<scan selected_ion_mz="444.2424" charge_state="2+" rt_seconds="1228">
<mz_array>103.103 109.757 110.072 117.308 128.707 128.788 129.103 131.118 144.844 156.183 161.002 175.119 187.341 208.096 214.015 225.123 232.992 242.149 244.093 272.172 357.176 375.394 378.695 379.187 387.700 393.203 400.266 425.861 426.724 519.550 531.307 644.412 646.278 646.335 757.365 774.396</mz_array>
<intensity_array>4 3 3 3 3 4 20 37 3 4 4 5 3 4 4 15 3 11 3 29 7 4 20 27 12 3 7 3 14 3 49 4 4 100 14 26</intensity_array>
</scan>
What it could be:
#1 LQDMKPR, very strong
Formula: C37H66N12O11S; Calculated monoisotopic mass: 886.4695 Da; Backbone bonds with an ion: 6 of 6; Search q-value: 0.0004; Source protein: V-set and transmembrane domain-containing protein 2A (VSTM2A, Q8TAG5); Protein positions: 167-173; Cleavage: one end was not made by the enzyme; Stretches of unproven order: none
Fragment assignments:
| m/z | ion |
|---|---|
| 175.12 | y1 |
| 225.12 | b2-NH3 |
| 242.15 | b2 |
| 244.09 | int QD |
| 272.17 | y2 |
| 357.18 | b3 |
| 378.70 | y6-H2O^2 |
| 379.19 | y6-NH3^2 |
| 387.70 | y6^2 |
| 400.27 | y3 |
| 531.31 | y4 |
| 646.34 | y5 |
| 757.37 | y6-NH3 |
| 774.40 | y6 |

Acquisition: The analysed material came from Homo sapiens. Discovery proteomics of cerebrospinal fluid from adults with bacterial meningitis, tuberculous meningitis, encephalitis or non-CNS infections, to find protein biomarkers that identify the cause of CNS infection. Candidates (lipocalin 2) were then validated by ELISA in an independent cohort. Conditions of this sample: material: cerebrospinal fluid. Digested with trypsin. The instrument used was Q Exactive HF.